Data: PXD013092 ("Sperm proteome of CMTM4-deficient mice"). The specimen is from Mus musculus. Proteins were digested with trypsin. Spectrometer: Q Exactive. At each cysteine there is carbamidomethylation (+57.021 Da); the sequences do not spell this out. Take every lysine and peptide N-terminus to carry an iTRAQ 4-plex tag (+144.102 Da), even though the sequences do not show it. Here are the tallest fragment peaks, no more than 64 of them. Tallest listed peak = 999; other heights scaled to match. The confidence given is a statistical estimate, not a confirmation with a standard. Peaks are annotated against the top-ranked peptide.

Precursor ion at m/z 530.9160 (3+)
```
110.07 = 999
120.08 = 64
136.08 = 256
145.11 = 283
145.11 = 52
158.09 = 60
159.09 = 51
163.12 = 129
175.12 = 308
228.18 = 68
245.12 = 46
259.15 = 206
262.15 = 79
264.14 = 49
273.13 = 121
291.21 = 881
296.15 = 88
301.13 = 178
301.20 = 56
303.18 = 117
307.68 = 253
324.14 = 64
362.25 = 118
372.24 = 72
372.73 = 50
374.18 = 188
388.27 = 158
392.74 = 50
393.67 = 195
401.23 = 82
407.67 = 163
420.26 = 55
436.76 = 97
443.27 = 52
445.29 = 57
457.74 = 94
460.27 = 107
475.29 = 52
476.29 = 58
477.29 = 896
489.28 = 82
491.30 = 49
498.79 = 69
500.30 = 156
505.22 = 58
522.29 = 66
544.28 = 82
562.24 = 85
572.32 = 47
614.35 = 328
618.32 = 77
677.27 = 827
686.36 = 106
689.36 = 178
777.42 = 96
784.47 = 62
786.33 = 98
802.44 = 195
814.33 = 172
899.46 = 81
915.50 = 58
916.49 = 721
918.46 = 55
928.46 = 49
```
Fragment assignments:
| m/z | ion |
|---|---|
| 291.21 | y1 |
| 477.29 | y2 |
| 614.35 | y3 |
| 307.68 | y3^2 |
| 777.42 | y4 |
| 457.74 | y5^2 |
| 259.15 | b1 |
| 374.18 | b2 |
| 505.22 | b3 |
| 562.24 | b4 |
| 677.27 | b5 |
| 814.33 | b6 |
| 407.67 | b6^2 |
| 460.27 | y2-17 |
| 786.33 | a6 |
| 273.13 | HY-28 internal |
| 296.15 | HW-28 internal |
| 301.13 | HY internal |
| 324.14 | HW internal |
| 110.07 | imm. H |
| 136.08 | imm. Y |
| 159.09 | imm. W |
| 145.11 | intact tag |
Peptide call: NDMGDHYHWK
Posterior probability: 99%
PTMs: only the fixed ones
Molecular formula: C65[13C]6H99N19[15N]2O19S
Calculated monoisotopic mass: 1589.7289 Da
Precursor mass error: -1.7 ppm
Matched intensity: 60%
Bond coverage: 9 of 9
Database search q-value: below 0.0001
Protein: EF-hand domain-containing protein 1 (Efhc1, Q9D9T8)
Protein positions: 157-166
Protein's organism: Mus musculus
Neutral mass: 1589.726 Da